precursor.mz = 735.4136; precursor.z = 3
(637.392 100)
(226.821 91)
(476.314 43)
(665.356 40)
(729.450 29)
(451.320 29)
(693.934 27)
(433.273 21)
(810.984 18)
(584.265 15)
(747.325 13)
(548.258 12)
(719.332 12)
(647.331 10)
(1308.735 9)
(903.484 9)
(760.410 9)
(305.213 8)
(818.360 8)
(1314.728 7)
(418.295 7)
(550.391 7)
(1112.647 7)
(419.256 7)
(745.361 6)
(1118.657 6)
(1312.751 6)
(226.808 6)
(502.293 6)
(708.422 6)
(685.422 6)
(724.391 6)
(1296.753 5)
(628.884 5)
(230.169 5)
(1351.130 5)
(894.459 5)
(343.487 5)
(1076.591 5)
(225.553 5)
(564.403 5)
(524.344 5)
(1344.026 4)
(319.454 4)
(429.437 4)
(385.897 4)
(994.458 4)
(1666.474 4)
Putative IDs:
1. [TMTpro]-QC[Trioxidation]YALPERLDLVK[TMTpro] - 90%
Mods: a TMTpro tag on the N-terminus, trioxidation on C2 and a TMTpro tag on K13 | Precursor error: +1.0 ppm | Explained intensity: 46% | Bond coverage: 8 of 12 | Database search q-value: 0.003 | Precursor neutral mass: 2203.219 Da
What each peak is:
637.392  y8^2
729.450  y10^2
451.320  y1
693.934  y9^2
433.273  b1
810.984  y11^2
584.265  b2
747.325  b3
719.332  a3
305.213  cleaved tag
818.360  b4
550.391  y2
685.422  y9-17^2
628.884  y8-17^2
524.344  y6^2

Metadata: Digestion was done with trypsin. Which instrument? Orbitrap Fusion Lumos.